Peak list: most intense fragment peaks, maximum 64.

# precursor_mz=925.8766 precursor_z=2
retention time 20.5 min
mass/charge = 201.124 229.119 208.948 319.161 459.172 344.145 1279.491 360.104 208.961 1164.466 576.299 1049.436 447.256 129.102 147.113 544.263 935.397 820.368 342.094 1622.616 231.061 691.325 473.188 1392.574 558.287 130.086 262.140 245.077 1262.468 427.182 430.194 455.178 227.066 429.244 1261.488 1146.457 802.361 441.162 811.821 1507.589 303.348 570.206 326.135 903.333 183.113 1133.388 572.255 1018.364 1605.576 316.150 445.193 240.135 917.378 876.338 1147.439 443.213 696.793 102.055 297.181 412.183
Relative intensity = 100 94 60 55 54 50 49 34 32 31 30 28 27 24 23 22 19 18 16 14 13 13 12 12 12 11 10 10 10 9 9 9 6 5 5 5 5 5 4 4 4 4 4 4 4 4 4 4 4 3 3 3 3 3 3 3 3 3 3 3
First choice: VEDDLDDNDEDEKGDK (confidence 0.99)
PTMs: none; Precursor mass error: +2.6 ppm; Explained intensity: 84%; Backbone bonds with an ion: 15 of 15; Neutral mass: 1849.739 Da; Residues whose order the peaks leave open: none
Assignments:
102.055 → immonium E
129.102 → y1-H2O
130.086 → y1-NH3
147.113 → y1
201.124 → a2
227.066 → internal ED-H2O
229.119 → b2
231.061 → internal DD
245.077 → internal ED
262.140 → y2
316.150 → a3
319.161 → y3
326.135 → b3-H2O
342.094 → internal EDD-H2O
344.145 → b3
360.104 → internal EDD
429.244 → y4-H2O
430.194 → internal DEKG
441.162 → b4-H2O
447.256 → y4
459.172 → b4
473.188 → internal EDDL
544.263 → a5
558.287 → y5-H2O
572.255 → b5
576.299 → y5
691.325 → y6
696.793 → y12 2+
802.361 → y7-H2O
811.821 → y14 2+
820.368 → y7
876.338 → y15 2+
935.397 → y8
1049.436 → y9
1146.457 → y10-H2O
1147.439 → y10-NH3
1164.466 → y10
1261.488 → y11-H2O
1262.468 → y11-NH3
1279.491 → y11
1392.574 → y12
1622.616 → y14

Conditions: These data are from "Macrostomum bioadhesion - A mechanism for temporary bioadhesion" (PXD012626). Taxonomy: Macrostomum lignano. Conditions of this sample: strain: DV1; material: tail tissue; extract: deglycosylated. Enzyme: trypsin. The mass spectrometer used was Q Exactive, with HCD as the fragmentation method.